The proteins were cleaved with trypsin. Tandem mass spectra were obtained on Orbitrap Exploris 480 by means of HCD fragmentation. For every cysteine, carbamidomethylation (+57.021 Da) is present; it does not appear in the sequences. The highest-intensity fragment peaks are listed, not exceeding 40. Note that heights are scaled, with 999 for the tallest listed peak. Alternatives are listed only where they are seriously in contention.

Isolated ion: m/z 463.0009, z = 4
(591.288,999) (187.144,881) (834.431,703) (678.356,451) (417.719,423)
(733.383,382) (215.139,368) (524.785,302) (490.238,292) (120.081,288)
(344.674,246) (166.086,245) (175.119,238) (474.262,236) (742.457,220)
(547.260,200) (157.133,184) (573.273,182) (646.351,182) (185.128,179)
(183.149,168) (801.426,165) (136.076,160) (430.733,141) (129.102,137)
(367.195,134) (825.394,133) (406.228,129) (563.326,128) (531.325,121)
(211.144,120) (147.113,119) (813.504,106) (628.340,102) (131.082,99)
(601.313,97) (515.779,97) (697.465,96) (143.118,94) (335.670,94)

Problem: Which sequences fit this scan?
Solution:
1) FRADTPLTLTSDEVKR (99%)

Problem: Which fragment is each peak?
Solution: imm(F) (120.081); y1 (175.119); int(PL-CO) (183.149); int(LT-CO) (187.144); int(PL) (211.144); int(LT) (215.139); b6-H2O 2+ (335.670); b6 2+ (344.674); y6 2+ (367.195); y7 2+ (417.719); y8 2+ (474.262); b4 (490.238); y9-H2O 2+ (515.779); y9 2+ (524.785); y4 (531.325); b5-H2O (573.273); b5 (591.288); y5-H2O (628.340); y5 (646.351); y6 (733.383); b7 (801.426); y7 (834.431)

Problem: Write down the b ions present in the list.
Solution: b4, b5, b6 and b7.

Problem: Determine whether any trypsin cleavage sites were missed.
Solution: 2, on the C-terminal side of R2 and K15.